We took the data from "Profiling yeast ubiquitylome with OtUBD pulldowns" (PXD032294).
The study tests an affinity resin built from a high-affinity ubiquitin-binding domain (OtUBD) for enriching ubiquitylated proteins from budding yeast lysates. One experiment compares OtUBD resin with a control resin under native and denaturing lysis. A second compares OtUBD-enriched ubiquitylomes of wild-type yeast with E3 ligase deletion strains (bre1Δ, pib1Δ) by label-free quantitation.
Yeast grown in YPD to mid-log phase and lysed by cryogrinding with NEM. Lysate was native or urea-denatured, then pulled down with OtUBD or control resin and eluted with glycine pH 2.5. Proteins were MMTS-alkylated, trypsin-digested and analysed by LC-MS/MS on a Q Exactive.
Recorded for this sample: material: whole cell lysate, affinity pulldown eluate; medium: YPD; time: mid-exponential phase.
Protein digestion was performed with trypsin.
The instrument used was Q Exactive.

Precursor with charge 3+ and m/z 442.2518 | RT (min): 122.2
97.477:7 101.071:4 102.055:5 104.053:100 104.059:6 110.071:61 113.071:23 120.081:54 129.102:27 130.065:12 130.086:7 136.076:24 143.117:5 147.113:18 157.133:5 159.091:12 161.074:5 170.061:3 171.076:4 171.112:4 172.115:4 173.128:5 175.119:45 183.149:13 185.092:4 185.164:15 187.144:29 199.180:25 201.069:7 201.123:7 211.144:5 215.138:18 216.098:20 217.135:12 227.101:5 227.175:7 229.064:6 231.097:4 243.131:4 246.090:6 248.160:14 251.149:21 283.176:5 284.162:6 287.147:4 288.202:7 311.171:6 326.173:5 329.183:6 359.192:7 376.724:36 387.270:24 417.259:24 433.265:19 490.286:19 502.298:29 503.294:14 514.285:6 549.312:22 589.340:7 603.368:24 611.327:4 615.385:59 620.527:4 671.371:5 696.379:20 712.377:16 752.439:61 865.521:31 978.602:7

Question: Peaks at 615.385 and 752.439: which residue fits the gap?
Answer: The gap is 137.054, which matches histidine (H), residue mass 137.059.

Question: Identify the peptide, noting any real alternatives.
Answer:
* MNTLLHLDVIR 0.99

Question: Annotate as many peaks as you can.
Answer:
immonium M	104.053
y6	752.439
immonium H	110.071
y5	615.385
y1	175.119
y6²⁺	376.724
y7	865.521
y4	502.298
int(TL-CO)	187.144
int(LL-CO)	199.180
y3	387.270
int(LH)	251.149
int(NT)	216.098
y7²⁺	433.265
int(TL)	215.138
y8	978.602
y2	288.202
int(LL)	227.175
int(NTL)	329.183
int(NTL-H2O)	311.171
b2-NH3	229.064
b2	246.090

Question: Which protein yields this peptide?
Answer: U3 small nucleolar RNA-associated protein 21 (UTP21, Q06078), residues 731 to 741.

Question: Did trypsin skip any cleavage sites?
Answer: Missed sites: 0.

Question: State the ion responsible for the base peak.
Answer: At m/z 104.053: immonium M, corresponding to the immonium ion of methionine.

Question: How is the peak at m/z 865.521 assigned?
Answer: Peak m/z 865.521 -> y7: the last 7 residues (LHLDVIR), charge 1+.